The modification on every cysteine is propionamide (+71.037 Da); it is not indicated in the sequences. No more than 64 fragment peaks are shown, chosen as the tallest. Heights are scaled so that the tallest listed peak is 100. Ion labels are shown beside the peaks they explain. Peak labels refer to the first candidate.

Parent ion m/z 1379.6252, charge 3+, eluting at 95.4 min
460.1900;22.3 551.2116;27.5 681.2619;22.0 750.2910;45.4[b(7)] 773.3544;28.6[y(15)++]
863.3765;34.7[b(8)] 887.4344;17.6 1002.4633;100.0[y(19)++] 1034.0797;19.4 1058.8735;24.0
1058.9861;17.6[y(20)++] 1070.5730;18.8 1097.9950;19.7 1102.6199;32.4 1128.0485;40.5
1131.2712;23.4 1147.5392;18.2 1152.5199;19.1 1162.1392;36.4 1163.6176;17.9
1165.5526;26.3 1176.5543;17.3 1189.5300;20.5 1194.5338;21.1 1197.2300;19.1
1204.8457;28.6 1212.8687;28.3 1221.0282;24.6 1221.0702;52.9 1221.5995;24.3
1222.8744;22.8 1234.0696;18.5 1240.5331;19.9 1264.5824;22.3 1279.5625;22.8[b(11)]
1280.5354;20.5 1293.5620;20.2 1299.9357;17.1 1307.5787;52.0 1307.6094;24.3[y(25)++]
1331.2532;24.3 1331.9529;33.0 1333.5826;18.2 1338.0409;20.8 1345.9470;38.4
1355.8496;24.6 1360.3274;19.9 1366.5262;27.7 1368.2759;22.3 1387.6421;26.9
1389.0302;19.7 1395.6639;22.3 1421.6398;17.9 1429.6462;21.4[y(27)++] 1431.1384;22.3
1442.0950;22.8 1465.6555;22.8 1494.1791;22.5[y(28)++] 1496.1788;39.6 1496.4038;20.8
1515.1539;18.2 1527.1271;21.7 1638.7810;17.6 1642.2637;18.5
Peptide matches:
1. ADDTFEALCIEPFSSPPELPDVM[Oxidation]KPQDSGSSANEQAVQ - low, 60%
2. something unlisted - low, 40%

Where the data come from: Origin (species): Homo sapiens. Conditions of this sample: material: cerebral cortex; clinical group: chronic traumatic encephalopathy; extract: sarkosyl-insoluble fraction. Cleavage enzyme: trypsin. Run on timsTOF Pro.